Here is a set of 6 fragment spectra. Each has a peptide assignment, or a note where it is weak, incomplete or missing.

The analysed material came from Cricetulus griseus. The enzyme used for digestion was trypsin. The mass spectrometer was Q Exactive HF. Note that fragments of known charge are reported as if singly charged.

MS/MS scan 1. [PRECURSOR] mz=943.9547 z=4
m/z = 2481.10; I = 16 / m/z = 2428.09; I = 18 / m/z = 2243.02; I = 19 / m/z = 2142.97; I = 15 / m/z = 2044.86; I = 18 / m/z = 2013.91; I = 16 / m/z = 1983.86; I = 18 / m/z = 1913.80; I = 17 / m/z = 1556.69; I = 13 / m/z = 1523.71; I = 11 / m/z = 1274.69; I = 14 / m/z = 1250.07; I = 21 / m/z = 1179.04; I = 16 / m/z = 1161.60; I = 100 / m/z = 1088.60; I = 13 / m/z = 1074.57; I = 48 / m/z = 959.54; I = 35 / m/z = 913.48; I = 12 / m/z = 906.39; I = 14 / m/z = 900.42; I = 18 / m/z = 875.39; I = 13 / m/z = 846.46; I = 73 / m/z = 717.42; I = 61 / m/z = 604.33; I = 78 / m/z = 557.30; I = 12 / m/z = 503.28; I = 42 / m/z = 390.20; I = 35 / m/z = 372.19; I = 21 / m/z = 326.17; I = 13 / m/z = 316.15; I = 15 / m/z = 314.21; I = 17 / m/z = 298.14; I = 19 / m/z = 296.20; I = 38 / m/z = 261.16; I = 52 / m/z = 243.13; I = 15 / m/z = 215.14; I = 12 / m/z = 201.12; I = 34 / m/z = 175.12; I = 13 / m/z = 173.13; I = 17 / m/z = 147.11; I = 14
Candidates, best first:
* LSIMTSENHLNNSDKDVDEVDAALSDLEITLEGGK (99%)
Mods: none
Calculated monoisotopic mass: 3771.7997 Da
Annotation: 147.11 (y1), 261.16 (y3), 390.20 (y4), 503.28 (y5), 604.33 (y6), 717.42 (y7), 846.46 (y8), 959.54 (y9), 1074.57 (y10), 1161.60 (y11), 1274.69 (y12), 201.12 (b2), 314.21 (b3), 1556.69 (b14), 900.42 (b16++), 2013.91 (b18), 2142.97 (b19), 1179.04 (b21++), 2428.09 (b22), 1250.07 (b23++), 372.19 (y4-H2O), 296.20 (b3-H2O), 2481.10 (b23-H2O), 173.13 (a2), 215.14 (internal IT), 243.13 (internal LE), 298.14 (internal LSD-H2O), 316.15 (internal LSD)

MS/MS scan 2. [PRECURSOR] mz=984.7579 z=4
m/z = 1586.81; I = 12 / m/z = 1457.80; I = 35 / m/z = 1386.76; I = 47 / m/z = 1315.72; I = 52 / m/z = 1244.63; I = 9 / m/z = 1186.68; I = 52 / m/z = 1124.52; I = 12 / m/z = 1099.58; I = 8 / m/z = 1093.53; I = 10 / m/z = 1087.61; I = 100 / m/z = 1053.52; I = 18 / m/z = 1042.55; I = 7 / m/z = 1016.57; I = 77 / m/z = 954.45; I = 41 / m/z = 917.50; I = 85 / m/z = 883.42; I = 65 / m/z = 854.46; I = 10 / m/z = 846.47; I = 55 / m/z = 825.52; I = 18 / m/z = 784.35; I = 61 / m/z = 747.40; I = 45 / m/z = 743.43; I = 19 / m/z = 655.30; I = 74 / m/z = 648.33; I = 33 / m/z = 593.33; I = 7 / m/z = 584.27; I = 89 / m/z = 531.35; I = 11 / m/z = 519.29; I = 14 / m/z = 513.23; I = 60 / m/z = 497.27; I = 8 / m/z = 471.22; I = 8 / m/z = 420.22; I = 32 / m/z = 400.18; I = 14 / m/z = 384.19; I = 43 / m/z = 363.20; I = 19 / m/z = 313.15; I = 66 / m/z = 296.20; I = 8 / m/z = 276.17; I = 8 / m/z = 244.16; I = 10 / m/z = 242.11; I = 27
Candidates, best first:
* NSPVVLWLNGGPGC[+57.0215]SSLDGFLTEHGPFLIQPDGITLK (60%)
Annotation: 531.35 (y5), 743.43 (y7), 1099.58 (y20++), 497.27 (b5), 854.46 (y8-NH3), 593.33 (b6-NH3)

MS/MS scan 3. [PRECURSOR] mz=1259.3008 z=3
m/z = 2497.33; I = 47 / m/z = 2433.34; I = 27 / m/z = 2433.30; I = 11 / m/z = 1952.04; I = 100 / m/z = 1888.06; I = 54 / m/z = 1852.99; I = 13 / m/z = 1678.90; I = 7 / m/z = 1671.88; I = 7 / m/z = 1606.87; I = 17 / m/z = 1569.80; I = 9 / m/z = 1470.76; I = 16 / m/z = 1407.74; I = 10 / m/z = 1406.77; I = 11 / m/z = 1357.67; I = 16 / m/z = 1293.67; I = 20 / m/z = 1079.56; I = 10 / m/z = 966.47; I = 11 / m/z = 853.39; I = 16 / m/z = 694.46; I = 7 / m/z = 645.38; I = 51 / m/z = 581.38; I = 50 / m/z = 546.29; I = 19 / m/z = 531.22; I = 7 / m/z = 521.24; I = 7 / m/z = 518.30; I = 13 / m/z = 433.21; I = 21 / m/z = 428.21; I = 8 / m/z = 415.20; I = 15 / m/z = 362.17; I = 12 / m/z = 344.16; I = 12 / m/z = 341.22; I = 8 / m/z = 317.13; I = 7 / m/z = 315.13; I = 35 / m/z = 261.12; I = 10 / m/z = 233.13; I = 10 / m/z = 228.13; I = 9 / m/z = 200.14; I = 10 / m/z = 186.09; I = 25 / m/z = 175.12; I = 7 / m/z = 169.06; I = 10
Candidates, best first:
* NAEISFDSVC[+57.0215]GVPYTALPLATVIC[+57.0215]STNHIPM[+15.9949]LIR (90%)
Mods: carbamidomethylation on C10, carbamidomethylation on C24 and oxidation on M31
Calculated monoisotopic mass: 3774.8783 Da
Protein match: Uridine 5'-monophosphate synthase (Umps, G3GSP0)
Annotation: 175.12 (y1), 645.38 (y5), 1357.67 (y11), 1470.76 (y12), 1952.04 (y17), 2497.33 (y22), 186.09 (b2), 315.13 (b3), 428.21 (b4), 581.38 (y5-CH4SO), 694.46 (y6-CH4SO), 1293.67 (y11-CH4SO), 1606.87 (y14-CH4SO), 1888.06 (y17-CH4SO), 2433.34 (y22-CH4SO), 169.06 (b2-NH3), 233.13 (internal PY-CO), 261.12 (internal PY), 317.13 (internal VC[+57.0215]G), 344.16 (internal PYT-H2O), 362.17 (internal PYT), 433.21 (internal PYTA), 546.29 (internal PYTAL)

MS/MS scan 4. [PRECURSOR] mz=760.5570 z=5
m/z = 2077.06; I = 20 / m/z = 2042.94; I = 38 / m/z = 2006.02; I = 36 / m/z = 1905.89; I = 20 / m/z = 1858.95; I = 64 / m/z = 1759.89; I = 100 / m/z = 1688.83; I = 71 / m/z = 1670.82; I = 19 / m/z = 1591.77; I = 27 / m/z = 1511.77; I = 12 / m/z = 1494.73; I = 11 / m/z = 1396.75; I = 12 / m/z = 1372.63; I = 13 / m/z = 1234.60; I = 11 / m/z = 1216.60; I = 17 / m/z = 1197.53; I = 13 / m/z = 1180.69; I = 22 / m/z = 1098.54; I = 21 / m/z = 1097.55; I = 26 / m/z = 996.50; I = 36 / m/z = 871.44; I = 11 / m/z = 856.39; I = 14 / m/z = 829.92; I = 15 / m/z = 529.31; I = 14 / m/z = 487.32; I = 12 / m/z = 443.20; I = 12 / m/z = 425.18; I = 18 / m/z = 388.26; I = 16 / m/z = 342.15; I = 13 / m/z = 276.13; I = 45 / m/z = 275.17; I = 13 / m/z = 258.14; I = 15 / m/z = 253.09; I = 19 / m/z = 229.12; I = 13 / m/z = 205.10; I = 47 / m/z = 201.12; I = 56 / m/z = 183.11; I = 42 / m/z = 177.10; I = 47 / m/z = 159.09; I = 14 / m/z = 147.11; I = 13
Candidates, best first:
* EVMTVDHTSTNLEWLHGC[+57.0215]PPPYHTFEEPTFVK (90%)
Mods: carbamidomethylation on C18
Calculated monoisotopic mass: 3797.7494 Da
Protein match: Cytochrome c oxidase subunit 1 (COX1, Q27PQ3)
Annotation: 147.11 (y1), 996.50 (y8), 1097.55 (y9), 1234.60 (y10), 1494.73 (y12), 1591.77 (y13), 1688.83 (y14), 1905.89 (y16), 2042.94 (y17), 229.12 (b2), 1216.60 (y10-H2O), 1670.82 (y14-H2O), 342.15 (b3-H2O), 443.20 (b4-H2O), 1197.53 (b11-H2O), 201.12 (a2), 159.09 (immonium W)

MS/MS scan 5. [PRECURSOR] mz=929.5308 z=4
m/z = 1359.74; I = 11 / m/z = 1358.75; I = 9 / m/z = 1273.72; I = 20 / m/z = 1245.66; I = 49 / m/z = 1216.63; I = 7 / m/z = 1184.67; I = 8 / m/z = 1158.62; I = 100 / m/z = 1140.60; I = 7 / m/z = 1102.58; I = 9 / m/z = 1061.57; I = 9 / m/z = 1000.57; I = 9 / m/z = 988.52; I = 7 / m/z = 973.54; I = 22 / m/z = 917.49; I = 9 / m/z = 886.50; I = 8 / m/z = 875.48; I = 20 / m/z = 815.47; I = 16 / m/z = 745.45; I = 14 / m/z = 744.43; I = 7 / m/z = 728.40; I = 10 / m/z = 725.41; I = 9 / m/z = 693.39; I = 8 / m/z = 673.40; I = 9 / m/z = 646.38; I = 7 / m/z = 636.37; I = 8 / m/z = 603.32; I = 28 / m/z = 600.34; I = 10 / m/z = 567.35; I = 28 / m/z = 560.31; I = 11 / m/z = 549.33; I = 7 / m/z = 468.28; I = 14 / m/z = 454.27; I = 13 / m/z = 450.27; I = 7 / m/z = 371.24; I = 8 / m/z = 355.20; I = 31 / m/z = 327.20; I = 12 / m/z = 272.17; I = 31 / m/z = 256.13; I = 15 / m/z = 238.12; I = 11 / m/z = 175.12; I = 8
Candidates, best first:
* VLPSAVPIAGPPLVTATTTAVSSILLSPSVFQQTVPR (90%)
Mods: none
Calculated monoisotopic mass: 3714.0971 Da
Annotation: 175.12 (y1), 272.17 (y2), 371.24 (y3), 600.34 (y5), 728.40 (y6), 875.48 (y7), 1061.57 (y9), 1158.62 (y10), 1245.66 (y11), 1358.75 (y12), 468.28 (b5), 567.35 (b6), 1140.60 (y10-H2O), 450.27 (b5-H2O), 549.33 (b6-H2O), 238.12 (internal PSA-H2O), 256.13 (internal PSA), 355.20 (internal PSAV)

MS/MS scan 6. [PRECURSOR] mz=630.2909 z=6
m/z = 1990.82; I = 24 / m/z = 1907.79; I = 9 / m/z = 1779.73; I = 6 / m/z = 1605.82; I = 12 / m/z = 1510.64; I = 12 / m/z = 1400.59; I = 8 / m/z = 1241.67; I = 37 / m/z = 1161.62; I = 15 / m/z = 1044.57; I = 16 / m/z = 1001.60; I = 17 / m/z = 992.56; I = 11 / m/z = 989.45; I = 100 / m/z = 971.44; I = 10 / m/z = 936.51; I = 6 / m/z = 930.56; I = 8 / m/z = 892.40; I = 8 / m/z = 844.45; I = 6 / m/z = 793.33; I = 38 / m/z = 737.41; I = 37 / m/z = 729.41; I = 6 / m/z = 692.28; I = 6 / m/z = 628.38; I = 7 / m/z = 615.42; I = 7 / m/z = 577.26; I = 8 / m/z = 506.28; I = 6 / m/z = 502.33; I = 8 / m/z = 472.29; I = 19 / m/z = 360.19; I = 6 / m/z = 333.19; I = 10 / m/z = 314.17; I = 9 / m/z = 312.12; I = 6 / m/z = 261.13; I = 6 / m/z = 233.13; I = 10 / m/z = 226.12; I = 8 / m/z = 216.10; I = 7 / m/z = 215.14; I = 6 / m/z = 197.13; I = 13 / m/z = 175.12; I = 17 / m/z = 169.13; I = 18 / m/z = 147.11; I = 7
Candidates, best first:
* SSEPVREDSSGMHHENQTYPPYSPQAQPQSIHR (90%)
Mods: none
Calculated monoisotopic mass: 3775.7033 Da
Protein match: Zona occludens protein 1 (Tjp1, A0A9J7JLA0)
Annotation: 175.12 (y1), 737.41 (y6), 936.51 (y8), 1161.62 (y10), 1605.82 (y14), 1779.73 (b16), 1907.79 (b17), 971.44 (b26+++), 1990.82 (b18-H2O)